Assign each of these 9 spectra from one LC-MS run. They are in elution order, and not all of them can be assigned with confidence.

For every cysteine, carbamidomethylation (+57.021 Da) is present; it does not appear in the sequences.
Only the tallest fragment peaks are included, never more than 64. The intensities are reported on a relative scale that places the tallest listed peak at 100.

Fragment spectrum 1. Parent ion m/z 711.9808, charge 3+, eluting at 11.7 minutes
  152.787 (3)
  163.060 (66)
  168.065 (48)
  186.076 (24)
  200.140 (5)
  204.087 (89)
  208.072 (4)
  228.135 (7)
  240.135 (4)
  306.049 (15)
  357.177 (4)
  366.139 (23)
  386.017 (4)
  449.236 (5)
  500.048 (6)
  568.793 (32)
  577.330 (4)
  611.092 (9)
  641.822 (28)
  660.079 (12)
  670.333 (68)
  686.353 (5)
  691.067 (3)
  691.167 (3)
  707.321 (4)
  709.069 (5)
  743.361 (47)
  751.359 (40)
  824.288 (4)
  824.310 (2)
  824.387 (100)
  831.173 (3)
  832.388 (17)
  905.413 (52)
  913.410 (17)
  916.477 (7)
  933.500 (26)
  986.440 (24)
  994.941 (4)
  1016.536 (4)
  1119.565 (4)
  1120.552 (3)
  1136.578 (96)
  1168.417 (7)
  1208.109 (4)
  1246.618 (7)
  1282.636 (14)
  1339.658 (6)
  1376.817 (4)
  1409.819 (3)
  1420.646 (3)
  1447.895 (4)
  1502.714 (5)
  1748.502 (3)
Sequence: NLEKN(HexNAc2Hex4Fuc1)STK
Confidence: high
Molecular formula: C84H144N14O49 | Calculated monoisotopic mass: 2132.9207 Da | Mass error: -0.0 ppm | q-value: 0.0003
Labelled peaks:
168.065 HexNAc-2H2O oxonium
186.076 HexNAc-H2O oxonium
200.140 a2
204.087 HexNAc oxonium
228.135 b2
357.177 b3
366.139 HexHexNAc oxonium
449.236 y4
568.793 Y1++
577.330 y5
641.822 Y1+Fuc++
670.333 Y2++
686.353 b6
743.361 Y2+Fuc++
751.359 Y3++
832.388 Y4++
913.410 Y5++
933.500 Y0
1136.578 Y1
1282.636 Y1+Fuc
1339.658 Y2

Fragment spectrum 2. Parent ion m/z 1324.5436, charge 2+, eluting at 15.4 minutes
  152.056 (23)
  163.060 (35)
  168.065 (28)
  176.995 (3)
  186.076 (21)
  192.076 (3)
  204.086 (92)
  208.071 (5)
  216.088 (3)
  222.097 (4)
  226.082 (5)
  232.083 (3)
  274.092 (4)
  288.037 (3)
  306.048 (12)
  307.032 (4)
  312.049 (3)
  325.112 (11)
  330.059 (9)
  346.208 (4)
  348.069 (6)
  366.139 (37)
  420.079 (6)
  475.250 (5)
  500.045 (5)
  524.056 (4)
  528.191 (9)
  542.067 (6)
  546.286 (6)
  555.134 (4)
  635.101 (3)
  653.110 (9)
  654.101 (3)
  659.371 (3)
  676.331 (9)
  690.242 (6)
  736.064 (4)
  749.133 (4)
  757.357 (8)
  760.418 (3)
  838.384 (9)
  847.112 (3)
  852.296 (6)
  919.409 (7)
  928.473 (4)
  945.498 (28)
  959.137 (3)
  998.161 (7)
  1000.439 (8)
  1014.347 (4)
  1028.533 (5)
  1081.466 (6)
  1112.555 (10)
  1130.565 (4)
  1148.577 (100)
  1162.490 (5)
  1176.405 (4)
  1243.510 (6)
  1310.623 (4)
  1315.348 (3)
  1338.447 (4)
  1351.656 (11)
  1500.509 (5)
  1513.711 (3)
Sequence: NATLAEQAK, glycosylated (about 1703 Da of glycan, composition uncertain)
Confidence: high
Labelled peaks:
168.065 HexNAc-2H2O oxonium
186.076 HexNAc-H2O oxonium
204.086 HexNAc oxonium
346.208 y3
366.139 HexHexNAc oxonium
475.250 y4
528.191 Hex2HexNAc oxonium
546.286 y5
659.371 y6
676.331 Y2++
757.357 Y3++
760.418 y7
838.384 Y4++
919.409 Y5++
945.498 Y0
1148.577 Y1
1351.656 Y2
1513.711 Y3

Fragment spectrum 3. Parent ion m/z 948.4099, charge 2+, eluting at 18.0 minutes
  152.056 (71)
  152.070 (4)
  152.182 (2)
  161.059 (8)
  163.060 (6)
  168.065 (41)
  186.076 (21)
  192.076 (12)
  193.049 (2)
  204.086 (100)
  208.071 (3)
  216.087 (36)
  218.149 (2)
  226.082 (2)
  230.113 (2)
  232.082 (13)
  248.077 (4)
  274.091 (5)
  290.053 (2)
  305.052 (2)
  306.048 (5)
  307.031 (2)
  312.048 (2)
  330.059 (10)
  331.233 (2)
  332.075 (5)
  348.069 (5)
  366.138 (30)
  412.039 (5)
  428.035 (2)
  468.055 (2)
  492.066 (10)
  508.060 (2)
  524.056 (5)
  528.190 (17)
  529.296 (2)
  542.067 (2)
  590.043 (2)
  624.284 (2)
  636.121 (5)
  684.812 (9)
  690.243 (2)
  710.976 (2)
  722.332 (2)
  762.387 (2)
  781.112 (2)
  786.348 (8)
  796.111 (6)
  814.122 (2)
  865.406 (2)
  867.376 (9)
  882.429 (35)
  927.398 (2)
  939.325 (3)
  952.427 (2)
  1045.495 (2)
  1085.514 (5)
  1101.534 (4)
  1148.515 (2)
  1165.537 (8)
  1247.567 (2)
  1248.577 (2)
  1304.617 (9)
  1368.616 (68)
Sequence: VNETEM(ox)DIAK carrying about 730 Da of N-glycan of unsettled composition
Confidence: high
Labelled peaks:
168.065 HexNAc-2H2O oxonium
186.076 HexNAc-H2O oxonium
204.086 HexNAc oxonium
218.149 y2
331.233 y3
366.138 HexHexNAc oxonium
528.190 Hex2HexNAc oxonium
529.296 y5-CH4SO
684.812 Y1++
722.332 y6
786.348 Y2++
867.376 Y3++
952.427 y8
1165.537 Y0
1368.616 Y1

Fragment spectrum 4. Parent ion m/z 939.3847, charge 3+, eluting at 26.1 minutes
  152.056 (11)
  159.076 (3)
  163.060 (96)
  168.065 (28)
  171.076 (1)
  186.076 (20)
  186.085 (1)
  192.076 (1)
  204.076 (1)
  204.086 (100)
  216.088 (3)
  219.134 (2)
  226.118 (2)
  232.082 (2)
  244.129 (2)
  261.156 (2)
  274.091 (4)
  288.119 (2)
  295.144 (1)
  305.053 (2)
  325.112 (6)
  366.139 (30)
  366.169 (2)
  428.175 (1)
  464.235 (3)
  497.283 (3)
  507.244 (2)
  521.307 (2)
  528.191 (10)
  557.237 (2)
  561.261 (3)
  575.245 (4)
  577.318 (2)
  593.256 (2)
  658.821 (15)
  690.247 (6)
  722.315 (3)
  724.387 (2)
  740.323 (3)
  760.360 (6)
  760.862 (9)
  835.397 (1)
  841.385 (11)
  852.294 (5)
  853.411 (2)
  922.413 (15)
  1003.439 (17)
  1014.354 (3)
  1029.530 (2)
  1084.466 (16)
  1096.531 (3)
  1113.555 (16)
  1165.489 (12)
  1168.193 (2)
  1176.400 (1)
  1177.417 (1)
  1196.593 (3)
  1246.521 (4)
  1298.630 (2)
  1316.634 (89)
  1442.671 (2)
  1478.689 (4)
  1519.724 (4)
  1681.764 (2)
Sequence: SAEGTFFIN(HexNAc2Hex8)K
Confidence: high
Molecular formula: C115H182N14O66 | Calculated monoisotopic mass: 2815.1316 Da | Mass error: +0.3 ppm | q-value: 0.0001
Labelled peaks:
159.076 b2
168.065 HexNAc-2H2O oxonium
186.076 HexNAc-H2O oxonium
204.086 HexNAc oxonium
244.129 y2-NH3
261.156 y2
288.119 b3
295.144 int FF
366.139 HexHexNAc oxonium
428.175 b5-H2O
507.244 Y2+++
521.307 y4
528.191 Hex2HexNAc oxonium
561.261 Y3+++
575.245 b6-H2O
593.256 b6
658.821 Y1++
722.315 b7-H2O
740.323 b7
760.360 Y2++
760.862 Y2++ iso1
835.397 b8-H2O
841.385 Y3++
853.411 b8
922.413 Y4++
1003.439 Y5++
1113.555 Y0
1316.634 Y1
1519.724 Y2
1681.764 Y3

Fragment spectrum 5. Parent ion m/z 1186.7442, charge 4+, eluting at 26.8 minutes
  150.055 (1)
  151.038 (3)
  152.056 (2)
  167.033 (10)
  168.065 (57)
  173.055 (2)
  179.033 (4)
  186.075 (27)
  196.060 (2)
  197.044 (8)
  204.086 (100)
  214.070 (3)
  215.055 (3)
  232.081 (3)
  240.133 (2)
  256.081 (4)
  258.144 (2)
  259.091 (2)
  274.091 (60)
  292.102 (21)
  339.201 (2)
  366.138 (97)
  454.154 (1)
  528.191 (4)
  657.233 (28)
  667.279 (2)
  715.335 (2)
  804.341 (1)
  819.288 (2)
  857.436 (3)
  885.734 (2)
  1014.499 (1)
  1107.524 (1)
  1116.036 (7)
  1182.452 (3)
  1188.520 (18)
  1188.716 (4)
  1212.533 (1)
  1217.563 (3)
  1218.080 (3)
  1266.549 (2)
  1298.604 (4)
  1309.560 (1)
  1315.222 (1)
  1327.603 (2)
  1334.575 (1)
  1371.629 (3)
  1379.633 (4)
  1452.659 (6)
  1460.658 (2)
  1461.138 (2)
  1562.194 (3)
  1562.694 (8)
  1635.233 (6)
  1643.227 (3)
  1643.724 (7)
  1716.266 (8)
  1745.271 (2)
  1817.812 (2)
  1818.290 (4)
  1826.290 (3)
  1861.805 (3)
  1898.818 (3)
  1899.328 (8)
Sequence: none found

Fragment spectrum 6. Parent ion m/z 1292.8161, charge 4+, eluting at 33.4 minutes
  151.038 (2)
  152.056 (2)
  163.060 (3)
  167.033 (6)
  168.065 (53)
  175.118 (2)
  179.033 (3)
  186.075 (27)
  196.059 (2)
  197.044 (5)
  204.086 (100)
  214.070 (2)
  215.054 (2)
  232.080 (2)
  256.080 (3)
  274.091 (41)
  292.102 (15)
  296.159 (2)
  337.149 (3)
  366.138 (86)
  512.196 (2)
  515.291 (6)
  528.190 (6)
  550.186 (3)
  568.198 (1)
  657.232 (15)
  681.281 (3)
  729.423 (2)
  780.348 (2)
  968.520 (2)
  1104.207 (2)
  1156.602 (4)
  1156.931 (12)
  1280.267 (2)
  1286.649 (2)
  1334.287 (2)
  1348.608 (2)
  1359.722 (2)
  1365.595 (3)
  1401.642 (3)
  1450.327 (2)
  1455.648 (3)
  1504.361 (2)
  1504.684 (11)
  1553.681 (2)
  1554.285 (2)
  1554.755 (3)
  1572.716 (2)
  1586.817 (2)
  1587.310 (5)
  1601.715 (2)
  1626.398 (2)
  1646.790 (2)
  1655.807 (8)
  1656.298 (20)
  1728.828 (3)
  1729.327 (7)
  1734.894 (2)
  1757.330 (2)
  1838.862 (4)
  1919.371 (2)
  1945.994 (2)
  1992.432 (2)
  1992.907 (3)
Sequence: EGEHDLVQGSGQQPQAGLSQAN(HexNAc4Hex5Fuc1NeuAc1)FTLGPVSR via the M+1 peak
Confidence: high
Molecular formula: C210H336N46O104 | Calculated monoisotopic mass: 5166.2417 Da | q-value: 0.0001
Labelled peaks:
168.065 HexNAc-2H2O oxonium
175.118 y1
186.075 HexNAc-H2O oxonium
204.086 HexNAc oxonium
274.091 NeuAc-H2O oxonium
292.102 NeuAc oxonium
366.138 HexHexNAc oxonium
512.196 HexHexNAcFuc oxonium
515.291 y5
528.190 Hex2HexNAc oxonium
550.186 b5-H2O
568.198 b5
657.232 HexHexNAcNeuAc oxonium
681.281 b6
729.423 y7
780.348 b7
1104.207 Y1+++
1365.595 b13
1728.828 Y1+Fuc++
1729.327 Y1+Fuc++ iso1
1757.330 Y2++
1919.371 Y4++

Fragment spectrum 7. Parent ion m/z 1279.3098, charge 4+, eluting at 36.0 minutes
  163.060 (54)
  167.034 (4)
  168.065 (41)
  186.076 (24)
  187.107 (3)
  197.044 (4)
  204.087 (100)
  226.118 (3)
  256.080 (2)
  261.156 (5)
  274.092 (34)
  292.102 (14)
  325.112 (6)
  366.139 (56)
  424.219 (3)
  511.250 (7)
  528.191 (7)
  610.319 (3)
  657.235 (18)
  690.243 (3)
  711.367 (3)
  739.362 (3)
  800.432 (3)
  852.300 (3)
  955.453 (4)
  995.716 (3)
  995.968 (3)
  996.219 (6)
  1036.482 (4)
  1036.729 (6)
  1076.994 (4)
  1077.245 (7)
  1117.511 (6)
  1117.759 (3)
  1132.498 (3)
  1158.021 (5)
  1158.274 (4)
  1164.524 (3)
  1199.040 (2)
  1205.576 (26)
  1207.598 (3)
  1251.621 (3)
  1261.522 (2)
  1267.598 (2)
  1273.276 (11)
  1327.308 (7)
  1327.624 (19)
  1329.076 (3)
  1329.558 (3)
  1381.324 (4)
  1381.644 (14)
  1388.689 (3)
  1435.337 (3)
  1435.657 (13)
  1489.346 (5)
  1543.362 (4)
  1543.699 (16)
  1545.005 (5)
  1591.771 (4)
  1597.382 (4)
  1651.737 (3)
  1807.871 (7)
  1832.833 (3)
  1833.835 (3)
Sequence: DSLNSSRPISKPAETPTQIQEMFDEVSYNK with an N-glycan of about 1703 Da, composition not settled
Confidence: high
Labelled peaks:
168.065 HexNAc-2H2O oxonium
186.076 HexNAc-H2O oxonium
187.107 int VS
204.087 HexNAc oxonium
261.156 y2
366.139 HexHexNAc oxonium
424.219 y3
511.250 y4
528.191 Hex2HexNAc oxonium
610.319 y5
739.362 y6
995.716 Y3++++
995.968 Y3++++ iso1
996.219 Y3++++ iso2
1132.498 y9
1205.576 Y1+++
1273.276 Y2+++
1807.871 Y1++

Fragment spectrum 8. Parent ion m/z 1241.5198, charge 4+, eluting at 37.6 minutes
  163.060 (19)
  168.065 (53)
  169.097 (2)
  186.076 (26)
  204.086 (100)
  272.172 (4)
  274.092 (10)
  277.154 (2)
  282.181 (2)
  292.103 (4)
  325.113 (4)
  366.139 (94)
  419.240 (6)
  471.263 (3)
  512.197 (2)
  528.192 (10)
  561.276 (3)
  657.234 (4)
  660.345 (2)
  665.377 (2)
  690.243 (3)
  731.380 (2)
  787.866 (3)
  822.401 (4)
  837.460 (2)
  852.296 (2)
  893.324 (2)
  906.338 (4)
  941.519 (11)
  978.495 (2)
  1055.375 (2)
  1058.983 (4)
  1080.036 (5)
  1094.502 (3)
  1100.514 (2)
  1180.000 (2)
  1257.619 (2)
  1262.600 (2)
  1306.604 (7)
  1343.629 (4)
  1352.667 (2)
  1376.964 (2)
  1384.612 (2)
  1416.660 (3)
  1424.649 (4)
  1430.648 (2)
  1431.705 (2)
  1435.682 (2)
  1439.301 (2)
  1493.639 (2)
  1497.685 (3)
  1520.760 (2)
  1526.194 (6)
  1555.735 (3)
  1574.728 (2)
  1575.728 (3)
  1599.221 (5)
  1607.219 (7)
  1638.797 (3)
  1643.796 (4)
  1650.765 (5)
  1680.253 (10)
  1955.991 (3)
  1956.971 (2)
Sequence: IYVLDGTQN(HexNAc5Hex6Fuc1NeuAc3)DTAFVFPR
Confidence: high
Molecular formula: C205H320N30O110 | Calculated monoisotopic mass: 4962.0368 Da | Mass error: +2.7 ppm | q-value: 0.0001
Labelled peaks:
168.065 HexNAc-2H2O oxonium
186.076 HexNAc-H2O oxonium
204.086 HexNAc oxonium
272.172 y2
274.092 NeuAc-H2O oxonium
277.154 b2
292.103 NeuAc oxonium
366.139 HexHexNAc oxonium
419.240 y3
512.197 HexHexNAcFuc oxonium
528.192 Hex2HexNAc oxonium
657.234 HexHexNAcNeuAc oxonium
665.377 y5
837.460 y7
978.495 Y0++
1080.036 Y1++
1262.600 Y3++
1343.629 Y4++
1352.667 y12
1424.649 Y5++
1955.991 Y0

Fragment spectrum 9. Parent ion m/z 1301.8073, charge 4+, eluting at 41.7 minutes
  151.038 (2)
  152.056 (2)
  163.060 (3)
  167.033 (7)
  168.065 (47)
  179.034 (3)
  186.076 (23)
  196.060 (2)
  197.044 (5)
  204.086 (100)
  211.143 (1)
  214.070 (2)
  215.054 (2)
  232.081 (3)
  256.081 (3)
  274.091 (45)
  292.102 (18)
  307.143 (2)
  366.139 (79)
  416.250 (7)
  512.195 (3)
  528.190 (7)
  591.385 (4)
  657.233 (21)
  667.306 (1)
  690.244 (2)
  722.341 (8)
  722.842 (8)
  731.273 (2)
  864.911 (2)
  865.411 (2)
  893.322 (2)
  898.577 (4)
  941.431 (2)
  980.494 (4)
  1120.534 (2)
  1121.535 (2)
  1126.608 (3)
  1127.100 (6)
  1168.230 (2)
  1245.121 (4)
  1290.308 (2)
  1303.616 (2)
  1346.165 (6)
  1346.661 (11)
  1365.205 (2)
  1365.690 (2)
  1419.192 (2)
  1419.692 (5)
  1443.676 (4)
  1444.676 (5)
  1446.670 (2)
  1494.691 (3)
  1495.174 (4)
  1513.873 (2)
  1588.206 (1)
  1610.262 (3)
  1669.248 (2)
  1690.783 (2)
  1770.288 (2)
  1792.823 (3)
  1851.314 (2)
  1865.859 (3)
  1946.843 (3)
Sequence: not identified

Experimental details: Cleavage enzyme: trypsin. Precursors were fragmented using HCD.